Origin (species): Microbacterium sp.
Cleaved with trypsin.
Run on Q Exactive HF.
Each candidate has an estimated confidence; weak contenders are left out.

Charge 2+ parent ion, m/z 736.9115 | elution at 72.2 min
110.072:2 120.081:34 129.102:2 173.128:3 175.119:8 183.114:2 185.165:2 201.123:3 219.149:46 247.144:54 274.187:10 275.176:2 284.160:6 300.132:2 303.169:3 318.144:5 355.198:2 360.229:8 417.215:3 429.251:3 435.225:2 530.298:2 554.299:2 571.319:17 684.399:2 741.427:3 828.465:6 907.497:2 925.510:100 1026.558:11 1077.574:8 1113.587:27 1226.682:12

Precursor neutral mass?
Taking the proton mass 1.00728 off the m/z and then multiplying by 2 gives 1471.808 Da.

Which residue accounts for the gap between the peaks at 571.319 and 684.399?
That is a gap of 113.080, so it matches leucine or isoleucine (L/I) (residue mass 113.084).

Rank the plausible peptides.
- FVISTPSGLPAEVR, 0.99

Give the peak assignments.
{"175.12": "y1", "274.19": "y2", "571.32": "y5", "684.40": "y6", "741.43": "y7", "828.47": "y8", "925.51": "y9", "1026.56": "y10", "1113.59": "y11", "1226.68": "y12", "247.14": "b2", "360.23": "b3", "554.30": "y5-NH3", "907.50": "y9-H2O", "429.25": "b4-H2O", "530.30": "b5-H2O", "219.15": "a2", "173.13": "internal-IS-CO", "183.11": "internal-IS-H2O", "201.12": "internal-IS", "355.20": "internal-PSGL", "120.08": "imm(F)"}

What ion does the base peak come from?
Peak m/z 925.510 -> y9: the last 9 residues (PSGLPAEVR), charge 1+.

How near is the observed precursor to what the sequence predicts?
Theoretical m/z = 736.9090, thus error = +3.4 ppm.

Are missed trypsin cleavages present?
No missed cleavages.

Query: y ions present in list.
y1, y2, y5, y6, y7, y8, y9, y10, y11 and y12.